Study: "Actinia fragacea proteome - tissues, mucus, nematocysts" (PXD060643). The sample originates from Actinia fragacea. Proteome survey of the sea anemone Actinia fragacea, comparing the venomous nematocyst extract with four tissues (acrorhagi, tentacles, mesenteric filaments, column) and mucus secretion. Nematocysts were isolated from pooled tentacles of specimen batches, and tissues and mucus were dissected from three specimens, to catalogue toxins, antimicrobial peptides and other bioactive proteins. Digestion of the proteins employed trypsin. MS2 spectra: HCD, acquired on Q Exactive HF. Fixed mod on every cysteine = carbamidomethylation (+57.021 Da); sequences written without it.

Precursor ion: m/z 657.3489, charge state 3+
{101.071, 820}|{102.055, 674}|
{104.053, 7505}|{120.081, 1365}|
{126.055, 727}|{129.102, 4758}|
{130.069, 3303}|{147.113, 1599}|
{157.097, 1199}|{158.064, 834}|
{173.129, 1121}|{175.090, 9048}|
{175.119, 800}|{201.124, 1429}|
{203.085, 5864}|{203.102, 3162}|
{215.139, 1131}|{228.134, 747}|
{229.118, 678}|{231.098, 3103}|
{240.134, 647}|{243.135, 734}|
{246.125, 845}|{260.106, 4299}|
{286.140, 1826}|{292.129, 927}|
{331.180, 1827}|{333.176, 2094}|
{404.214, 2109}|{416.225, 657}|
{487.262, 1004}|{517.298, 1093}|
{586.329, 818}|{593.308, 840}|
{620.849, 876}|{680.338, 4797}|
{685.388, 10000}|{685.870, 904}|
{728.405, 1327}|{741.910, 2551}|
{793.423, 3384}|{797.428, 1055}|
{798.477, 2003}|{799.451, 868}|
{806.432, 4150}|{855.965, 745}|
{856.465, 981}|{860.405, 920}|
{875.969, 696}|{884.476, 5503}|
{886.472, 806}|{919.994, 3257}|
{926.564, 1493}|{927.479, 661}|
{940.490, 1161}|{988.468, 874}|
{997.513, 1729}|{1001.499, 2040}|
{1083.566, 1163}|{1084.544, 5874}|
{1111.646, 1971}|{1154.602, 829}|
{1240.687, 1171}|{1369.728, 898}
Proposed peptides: unassigned
Measured neutral mass: 1969.025 Da